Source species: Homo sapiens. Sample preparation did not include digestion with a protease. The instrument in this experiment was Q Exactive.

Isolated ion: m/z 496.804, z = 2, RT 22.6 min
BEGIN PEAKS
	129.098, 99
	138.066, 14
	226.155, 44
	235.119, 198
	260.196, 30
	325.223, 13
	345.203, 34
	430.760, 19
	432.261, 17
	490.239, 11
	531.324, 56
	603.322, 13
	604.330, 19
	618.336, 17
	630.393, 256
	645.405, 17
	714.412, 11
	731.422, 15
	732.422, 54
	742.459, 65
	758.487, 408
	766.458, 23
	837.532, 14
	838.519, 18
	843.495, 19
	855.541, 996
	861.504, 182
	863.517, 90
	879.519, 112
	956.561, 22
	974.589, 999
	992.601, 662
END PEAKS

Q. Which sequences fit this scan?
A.
1. HPKVGRVSI, probability 99%

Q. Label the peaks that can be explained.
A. {"226.155": "int. PK", "235.119": "b(2)", "325.223": "int. PKV", "345.203": "b(3)-H2O", "531.324": "y(5)", "630.393": "y(6)", "758.487": "y(7)", "837.532": "y(8)-H2O", "838.519": "y(8)-NH3", "843.495": "b(8)-H2O", "855.541": "y(8)", "861.504": "b(8)", "992.601": "prec"}

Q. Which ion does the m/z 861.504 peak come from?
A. The peak at m/z 861.504 is b(8): the first 8 residues (HPKVGRVS), charge 1+.

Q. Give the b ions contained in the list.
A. b2 and b8.

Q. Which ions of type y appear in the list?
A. y5, y6, y7 and y8.

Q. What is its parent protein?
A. Double-stranded RNA-specific adenosine deaminase (ADAR, P55265), residues 1103 to 1111.